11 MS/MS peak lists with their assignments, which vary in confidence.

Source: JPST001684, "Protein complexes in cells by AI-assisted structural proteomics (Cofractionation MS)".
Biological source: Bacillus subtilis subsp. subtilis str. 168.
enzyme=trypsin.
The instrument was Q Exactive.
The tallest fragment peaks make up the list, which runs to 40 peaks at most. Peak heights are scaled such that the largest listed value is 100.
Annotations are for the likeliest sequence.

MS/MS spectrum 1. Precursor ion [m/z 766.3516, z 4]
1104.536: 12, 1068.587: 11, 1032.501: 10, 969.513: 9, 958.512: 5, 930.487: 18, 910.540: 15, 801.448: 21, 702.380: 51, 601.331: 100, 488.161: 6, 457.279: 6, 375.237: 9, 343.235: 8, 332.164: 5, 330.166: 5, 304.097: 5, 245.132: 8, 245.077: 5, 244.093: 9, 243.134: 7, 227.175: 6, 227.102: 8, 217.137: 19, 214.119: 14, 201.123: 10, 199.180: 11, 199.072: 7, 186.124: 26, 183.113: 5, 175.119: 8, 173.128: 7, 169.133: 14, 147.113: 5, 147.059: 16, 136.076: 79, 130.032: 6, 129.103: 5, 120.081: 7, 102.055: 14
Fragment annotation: 175.119 y1 +R; 375.237 y3 +SI; 601.331 y5 +PE; 702.380 y6 +T; 801.448 y7 +V; 930.487 y8 +E; 1104.536 y9 +C[+71.0371]; 245.132 b2 +IM; 332.164 b3 +S; 1032.501 b9; 217.137 a2; 173.128 internal-SL-CO; 183.113 internal-SL-H2O; 201.123 internal-SL; 227.102 internal-PE; 243.134 internal-LE; 244.093 internal-NE; 245.077 internal-ED; 304.097 internal-C[+71.0371]E; 330.166 internal-SLE; 488.161 internal-NEDE; 102.055 immonium E; 136.076 immonium Y
Proposed sequence: IMSLEESLEYLNEDEYC[+71.0371]EVTPESIR (probable)

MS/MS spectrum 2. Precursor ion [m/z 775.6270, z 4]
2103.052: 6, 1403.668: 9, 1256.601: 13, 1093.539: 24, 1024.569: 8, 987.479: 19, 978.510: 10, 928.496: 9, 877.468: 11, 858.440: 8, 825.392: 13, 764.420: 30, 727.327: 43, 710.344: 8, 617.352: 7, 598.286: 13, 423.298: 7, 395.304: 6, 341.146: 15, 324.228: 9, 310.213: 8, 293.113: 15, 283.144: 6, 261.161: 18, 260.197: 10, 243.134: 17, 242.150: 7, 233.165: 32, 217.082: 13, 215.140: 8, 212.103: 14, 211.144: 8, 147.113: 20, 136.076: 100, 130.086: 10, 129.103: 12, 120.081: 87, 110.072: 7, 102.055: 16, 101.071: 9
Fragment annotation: 147.113 y1 +K; 260.197 y2 +L; 617.352 y5 +DEL; 764.420 y6 +F; 978.510 y8 +DV; 1093.539 y9 +D; 1256.601 y10 +Y; 1403.668 y11 +F; 261.161 b2 +IF; 858.440 b8; 987.479 b9 +E; 129.103 y1-H2O; 130.086 y1-NH3; 233.165 a2; 212.103 internal-PN; 215.140 internal-EL-CO; 242.150 internal-LQ; 243.134 internal-EL; 341.146 internal-EPN; 598.286 internal-PKGDEA; 101.071 immonium Q; 102.055 immonium E; 120.081 immonium F; 136.076 immonium Y
Proposed sequence: IFPKGDEAEPNEAGLQFYDDVFDELLK (probable)
PTMs: none
Precursor error: +0.9 ppm
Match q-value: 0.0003
Stretches of unproven order: I1-F2, P3-A8, P10-Q16, D20-V21, D23-L25

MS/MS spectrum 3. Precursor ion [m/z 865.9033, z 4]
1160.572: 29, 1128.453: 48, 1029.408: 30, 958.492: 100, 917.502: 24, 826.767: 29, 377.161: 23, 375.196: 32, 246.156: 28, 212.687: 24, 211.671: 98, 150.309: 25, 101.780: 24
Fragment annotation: 246.156 y2 +AR; 375.196 y3 +E; 958.492 y9; 1160.572 y11 +AM; 1029.408 b9; 1128.453 b10 +V
Proposed sequence: YGFDAETC[+71.0371]AVLTSIDEQSADIAMGVDQALEAR (uncertain)

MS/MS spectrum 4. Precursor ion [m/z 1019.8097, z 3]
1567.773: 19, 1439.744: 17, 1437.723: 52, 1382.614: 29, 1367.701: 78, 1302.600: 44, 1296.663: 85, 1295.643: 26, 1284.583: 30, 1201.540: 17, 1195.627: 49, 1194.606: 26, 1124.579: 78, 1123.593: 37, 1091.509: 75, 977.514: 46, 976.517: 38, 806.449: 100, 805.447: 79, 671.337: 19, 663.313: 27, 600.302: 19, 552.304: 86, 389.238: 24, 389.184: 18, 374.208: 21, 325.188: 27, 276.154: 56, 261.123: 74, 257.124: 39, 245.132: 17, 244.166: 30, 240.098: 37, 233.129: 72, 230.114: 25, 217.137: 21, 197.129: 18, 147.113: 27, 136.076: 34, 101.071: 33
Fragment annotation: 147.113 y1 +K; 244.166 y2 +P; 663.313 y6; 1091.509 y10; 1382.614 y12 +YQ; 245.132 b2 +ML; 1201.540 b11; 1302.600 b12 +T; 1284.583 b12-H2O; 217.137 a2; 374.208 internal-PYI; 101.071 immonium Q; 136.076 immonium Y
Proposed sequence: MLATAIHMM[+15.9949]QGTPYIYQGEELGM[+15.9949]TNPK (uncertain); else MLATAIHM[+15.9949]MQGTPYIYQGEELGM[+15.9949]TNPK (outside chance)
The site of the modification is ambiguous.

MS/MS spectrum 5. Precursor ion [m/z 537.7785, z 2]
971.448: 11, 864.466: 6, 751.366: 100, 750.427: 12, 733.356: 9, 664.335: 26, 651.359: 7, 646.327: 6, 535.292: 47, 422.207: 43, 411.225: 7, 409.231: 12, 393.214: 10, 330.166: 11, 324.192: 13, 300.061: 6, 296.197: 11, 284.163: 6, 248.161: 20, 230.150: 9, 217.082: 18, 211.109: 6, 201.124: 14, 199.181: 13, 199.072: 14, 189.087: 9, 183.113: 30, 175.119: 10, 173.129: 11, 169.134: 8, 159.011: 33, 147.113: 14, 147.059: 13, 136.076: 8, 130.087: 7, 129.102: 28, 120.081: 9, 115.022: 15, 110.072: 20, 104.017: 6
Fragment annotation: 147.113 y1 +K; 248.161 y2 +T; 422.207 y3 +C[+71.0371]; 535.292 y4 +L; 664.335 y5 +E; 751.366 y6 +S; 211.109 b2 +[-17.0265]-QV; 324.192 b3 +I; 411.225 b4 +S; 129.102 y1-H2O; 130.087 y1-NH3; 230.150 y2-H2O; 646.327 y5-H2O; 733.356 y6-H2O; 393.214 b4-H2O; 183.113 a2; 296.197 a3; 173.129 internal-IS-CO; 189.087 internal-SE-CO; 199.072 internal-SE-H2O; 201.124 internal-IS; 217.082 internal-SE; 330.166 internal-ISE
Proposed sequence: [-17.0265]-QVISELC[+71.0371]TK (probable)

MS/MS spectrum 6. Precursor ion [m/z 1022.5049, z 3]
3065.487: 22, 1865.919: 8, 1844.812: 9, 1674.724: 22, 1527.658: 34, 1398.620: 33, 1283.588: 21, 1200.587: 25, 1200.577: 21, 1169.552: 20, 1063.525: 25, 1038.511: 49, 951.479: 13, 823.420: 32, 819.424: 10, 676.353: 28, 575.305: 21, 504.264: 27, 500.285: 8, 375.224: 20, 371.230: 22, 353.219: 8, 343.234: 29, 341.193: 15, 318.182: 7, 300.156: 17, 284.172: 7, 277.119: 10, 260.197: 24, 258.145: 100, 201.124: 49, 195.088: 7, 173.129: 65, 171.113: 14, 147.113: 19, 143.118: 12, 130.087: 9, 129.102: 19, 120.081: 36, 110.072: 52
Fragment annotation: 147.113 y1 +K; 284.172 y2 +H; 341.193 y3 +G; 1063.525 y9; 1200.587 y10 +H; 171.113 b2 +LG; 300.156 b3 +E; 1865.919 b17; 129.102 y1-H2O; 130.087 y1-NH3; 143.118 a2; 258.145 internal-GVT; 110.072 immonium H
Proposed sequence: LGELC[+71.0371]LEHGVTVVSDEIHSDLMLYGHK (probable)

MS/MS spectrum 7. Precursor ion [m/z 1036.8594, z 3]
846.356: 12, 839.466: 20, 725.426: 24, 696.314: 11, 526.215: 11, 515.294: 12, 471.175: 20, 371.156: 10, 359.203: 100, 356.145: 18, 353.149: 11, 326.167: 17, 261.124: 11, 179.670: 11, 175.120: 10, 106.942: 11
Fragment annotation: 175.120 y1 +R; 359.203 y3 +PS; 515.294 y5 +GV; 725.426 y7 +PL; 839.466 y8 +N; 261.124 internal-PY; 356.145 internal-PEE; 371.156 internal-PDGT; 471.175 internal-PEED
Proposed sequence: ILPEEDMPYLPDGTPIDIM[+15.9949]LNPLGVPSR (uncertain); else ILPEEDM[+15.9949]PYLPDGTPIDIMLNPLGVPSR (outside chance)
The site of the modification is ambiguous.

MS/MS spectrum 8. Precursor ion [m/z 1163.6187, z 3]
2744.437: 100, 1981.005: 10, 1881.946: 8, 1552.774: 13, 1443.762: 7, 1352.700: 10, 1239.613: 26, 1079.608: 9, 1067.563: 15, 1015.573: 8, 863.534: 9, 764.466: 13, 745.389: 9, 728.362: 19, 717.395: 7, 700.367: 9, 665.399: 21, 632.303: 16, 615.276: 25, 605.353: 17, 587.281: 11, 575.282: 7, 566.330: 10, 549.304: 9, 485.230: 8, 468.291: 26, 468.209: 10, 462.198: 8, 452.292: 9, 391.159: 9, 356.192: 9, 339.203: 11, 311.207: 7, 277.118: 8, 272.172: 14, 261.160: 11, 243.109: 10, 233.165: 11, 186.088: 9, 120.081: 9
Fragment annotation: 272.172 y2 +PR; 468.291 y4 +PV; 605.353 y5 +H; 1067.563 y9; 1239.613 y11 +GD; 1352.700 y12 +I; 1552.774 y14 +AE; 1881.946 y17 +TDI; 1981.005 y18 +V; 261.160 b2 +IF; 575.282 b5 +ENA; 632.303 b6 +G; 745.389 b7 +I; 615.276 b6-NH3; 728.362 b7-NH3; 233.165 a2; 717.395 a7; 186.088 internal-NA; 243.109 internal-NAG; 277.118 internal-FE; 339.203 internal-AGIP; 356.192 internal-NAGI; 391.159 internal-FEN; 462.198 internal-FENA; 566.330 internal-PAGLLN; 120.081 immonium F
Proposed sequence: IFENAGIPAGLLNVVVTDIAEIGDSFVEHPVPR (probable)
PTMs: none
Precursor error: -0.2 ppm
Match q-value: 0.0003
Stretches of unproven order: I1-F2, E3-A5, P8-V15, T17-I19, A20-E21, G23-D24, S25-E28, P30-V31, P32-R33

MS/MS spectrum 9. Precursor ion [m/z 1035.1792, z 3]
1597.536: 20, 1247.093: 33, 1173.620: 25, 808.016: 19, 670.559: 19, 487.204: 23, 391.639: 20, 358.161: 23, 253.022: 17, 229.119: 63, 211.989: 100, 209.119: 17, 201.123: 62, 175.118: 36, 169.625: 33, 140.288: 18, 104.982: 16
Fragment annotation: 175.118 y1 +R; 1173.620 y11; 229.119 b2 +DI; 358.161 b3 +E; 487.204 b4 +E; 201.123 a2
Proposed sequence: DIEELC[+71.0371]PNAWLVNFTNPAGM[+15.9949]VTEALLR (uncertain)

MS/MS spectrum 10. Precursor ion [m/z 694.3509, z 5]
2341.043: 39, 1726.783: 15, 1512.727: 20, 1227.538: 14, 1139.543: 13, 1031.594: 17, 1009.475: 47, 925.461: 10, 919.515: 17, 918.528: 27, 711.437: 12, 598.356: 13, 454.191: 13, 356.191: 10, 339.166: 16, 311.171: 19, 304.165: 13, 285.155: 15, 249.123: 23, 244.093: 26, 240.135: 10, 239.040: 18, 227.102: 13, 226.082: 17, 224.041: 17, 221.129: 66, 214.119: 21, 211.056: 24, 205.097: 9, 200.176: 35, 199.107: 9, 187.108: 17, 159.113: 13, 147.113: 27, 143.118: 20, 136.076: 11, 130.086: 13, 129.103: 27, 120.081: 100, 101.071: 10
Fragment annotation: 147.113 y1 +K; 2341.043 y20; 598.356 b6; 711.437 b7 +I; 129.103 y1-H2O; 130.086 y1-NH3; 143.118 a2; 304.165 internal-VFG; 101.071 immonium Q; 120.081 immonium F; 136.076 immonium Y
Proposed sequence: LGIQSVIVFGIPEEKDDC[+71.0371]GTQAYHDHGIVQK (uncertain)

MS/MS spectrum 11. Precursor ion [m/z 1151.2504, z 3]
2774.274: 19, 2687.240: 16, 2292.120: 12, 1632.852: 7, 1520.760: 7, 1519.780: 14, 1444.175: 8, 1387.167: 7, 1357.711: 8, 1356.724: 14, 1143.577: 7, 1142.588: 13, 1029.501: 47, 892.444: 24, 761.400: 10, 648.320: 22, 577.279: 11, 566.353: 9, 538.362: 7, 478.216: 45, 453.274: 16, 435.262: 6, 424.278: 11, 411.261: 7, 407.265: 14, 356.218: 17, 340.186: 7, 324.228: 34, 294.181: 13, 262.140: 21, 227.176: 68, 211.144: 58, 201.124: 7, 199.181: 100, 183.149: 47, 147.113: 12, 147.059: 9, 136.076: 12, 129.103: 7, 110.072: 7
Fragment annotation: 147.113 y1 +K; 262.140 y2 +D; 478.216 y4 +SE; 577.279 y5 +V; 648.320 y6 +A; 761.400 y7 +L; 892.444 y8 +M; 1029.501 y9 +H; 1142.588 y10 +L; 1356.724 y12 +TL; 1519.780 y13 +Y; 1632.852 y14 +L; 2292.120 y20; 1387.167 y24++; 227.176 b2 +LI; 356.218 b3 +E; 453.274 b4 +P; 566.353 b5 +L; 129.103 y1-H2O; 435.262 b4-H2O; 199.181 a2; 538.362 a5; 183.149 internal-PL-CO; 201.124 internal-LS; 211.144 internal-PL; 324.228 internal-PLL; 340.186 internal-IEP; 411.261 internal-PLLS; 110.072 immonium H; 136.076 immonium Y
Proposed sequence: LIEPLLSGC[+71.0371]YTVEDNTLYTLLHMLAVSEDK (probable)